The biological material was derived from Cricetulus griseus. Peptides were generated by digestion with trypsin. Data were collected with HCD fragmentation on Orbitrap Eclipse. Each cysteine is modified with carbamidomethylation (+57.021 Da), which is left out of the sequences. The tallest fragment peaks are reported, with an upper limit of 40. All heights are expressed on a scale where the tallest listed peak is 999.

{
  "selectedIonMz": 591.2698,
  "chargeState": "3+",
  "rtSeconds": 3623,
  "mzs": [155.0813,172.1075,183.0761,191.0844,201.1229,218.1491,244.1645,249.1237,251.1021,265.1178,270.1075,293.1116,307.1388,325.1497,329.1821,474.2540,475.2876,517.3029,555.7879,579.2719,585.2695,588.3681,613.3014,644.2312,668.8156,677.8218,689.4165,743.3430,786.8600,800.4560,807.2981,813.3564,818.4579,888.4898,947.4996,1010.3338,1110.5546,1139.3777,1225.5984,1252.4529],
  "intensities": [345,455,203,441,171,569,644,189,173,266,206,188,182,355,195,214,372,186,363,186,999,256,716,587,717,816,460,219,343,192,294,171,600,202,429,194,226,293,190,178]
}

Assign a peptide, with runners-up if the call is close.
QASMEDYEETIKEAK
ID confidence: 99%

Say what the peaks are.
585.2695 [prec-18^3+], 677.8218 [y11^2+], 668.8156 [y11-18^2+], 613.3014 [y10^2+], 818.4579 [y7], 644.2312 [b6-18], 218.1491 [y2], 689.4165 [y6], 172.1075 [a2], 947.4996 [y8], 475.2876 [y4], 555.7879 [y9^2+], 786.8600 [y13^2+], 807.2981 [b7-18], 265.1178 [YE-28 internal], 588.3681 [y5], 1110.5546 [y9], 743.3430 [y12^2+], 474.2540 [y8^2+], 270.1075 [b3-17], 183.0761 [b2-17], 329.1821 [y3-18], 800.4560 [y7-18], 1225.5984 [y10], 293.1116 [YE internal], 201.1229 [y2-17], 813.3564 [b14^2+]

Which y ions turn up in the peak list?
y2, y4, y5, y6, y7, y8, y9, y10, y11, y12 and y13.

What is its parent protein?
Alpha-aminoadipic semialdehyde dehydrogenase (Aldh7a1, A0A8C2QGC7), residues 82 to 96; number of other genes with the same peptide: 1.

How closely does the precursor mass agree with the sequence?
From the calculated m/z, 591.2733, an error of -6.0 ppm follows.

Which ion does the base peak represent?
The identity of the m/z 585.2695 peak is prec-18^3+: the whole peptide after loss of water.